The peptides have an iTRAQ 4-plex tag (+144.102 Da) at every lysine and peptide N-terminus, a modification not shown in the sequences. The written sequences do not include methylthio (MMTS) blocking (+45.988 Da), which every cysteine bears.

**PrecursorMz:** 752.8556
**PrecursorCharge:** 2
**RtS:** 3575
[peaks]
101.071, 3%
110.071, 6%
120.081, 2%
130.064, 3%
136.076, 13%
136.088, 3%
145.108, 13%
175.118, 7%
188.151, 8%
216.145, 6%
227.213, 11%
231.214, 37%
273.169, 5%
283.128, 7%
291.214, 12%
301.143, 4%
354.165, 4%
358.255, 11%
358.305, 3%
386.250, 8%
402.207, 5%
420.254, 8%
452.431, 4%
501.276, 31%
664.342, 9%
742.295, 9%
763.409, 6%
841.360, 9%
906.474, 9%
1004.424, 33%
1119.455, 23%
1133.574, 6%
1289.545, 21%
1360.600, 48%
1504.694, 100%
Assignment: AGLDYVSCSPFR [secure]
Mods: only the fixed ones
Chemical formula: C63[13C]3H101N16[15N]O19S2
Precursor error: -0.4 ppm
Explained intensity: 66%
Bonds covered: 7 of 11
Observed mass: 1503.697 Da
Residues whose order the peaks leave open: S7-F11
Fragment matches: 120.081 [immonium F], 136.076 [immonium Y], 145.108 [cleaved tag], 175.118 [y1], 188.151 [a1], 216.145 [b1], 273.169 [b2], 358.255 [a3], 386.250 [b3], 402.207 [y3-NH3], 501.276 [b4], 664.342 [b5], 742.295 [y6], 763.409 [b6], 841.360 [y7], 1004.424 [y8], 1119.455 [y9], 1289.545 [y11], 1504.694 [prec]

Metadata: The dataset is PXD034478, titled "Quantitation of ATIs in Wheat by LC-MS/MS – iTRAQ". Organisms in this study: Triticum aestivum and Triticum turgidum subsp. durum. Conditions of this sample: material: wholemeal flour (grain); extract: total extractable protein (50% 1-propanol, Tris-HCl, DTT), tryptic peptides; itraq mix: control cultivar (114, 116) and ATI-silenced line (115, 117). Digestion: trypsin. The instrument was Q Exactive HF.